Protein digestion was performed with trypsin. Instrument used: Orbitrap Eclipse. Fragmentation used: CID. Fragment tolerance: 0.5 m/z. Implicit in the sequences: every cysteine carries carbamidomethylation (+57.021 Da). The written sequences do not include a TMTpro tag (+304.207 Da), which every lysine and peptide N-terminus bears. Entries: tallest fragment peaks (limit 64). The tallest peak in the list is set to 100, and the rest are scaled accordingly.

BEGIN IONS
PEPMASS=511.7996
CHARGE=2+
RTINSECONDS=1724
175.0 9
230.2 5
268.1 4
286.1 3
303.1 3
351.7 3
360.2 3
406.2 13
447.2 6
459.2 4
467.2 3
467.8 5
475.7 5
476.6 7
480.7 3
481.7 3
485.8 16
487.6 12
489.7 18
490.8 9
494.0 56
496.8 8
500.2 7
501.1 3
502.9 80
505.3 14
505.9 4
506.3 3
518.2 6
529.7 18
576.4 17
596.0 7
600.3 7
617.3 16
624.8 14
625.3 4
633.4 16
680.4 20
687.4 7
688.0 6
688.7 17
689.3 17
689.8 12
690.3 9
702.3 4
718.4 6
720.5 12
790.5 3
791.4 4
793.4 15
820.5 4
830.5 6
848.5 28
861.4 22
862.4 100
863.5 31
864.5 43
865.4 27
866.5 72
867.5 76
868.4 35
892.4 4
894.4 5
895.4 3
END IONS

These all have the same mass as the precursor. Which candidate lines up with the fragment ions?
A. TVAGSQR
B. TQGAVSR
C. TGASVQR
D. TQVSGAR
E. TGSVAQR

Candidate A. Looking at matched b and y ions, we get 11 for A, 5 for B, 7 for C, 8 for D and 6 for E.

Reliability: very strong
Assigned peaks:
175.0,y1+
286.1,y2-NH3+
303.1,y2+
406.2,b1+
447.2,y4+
500.2,y5-H2O+
501.1,y5-H2O+ iso1
502.9,precursor-H2O++
505.3,b2+
518.2,y5+
576.4,b3+
600.3,y6-NH3+
617.3,y6+
633.4,b4+
720.5,b5+
820.5,a6+
830.5,b6-H2O+
848.5,b6+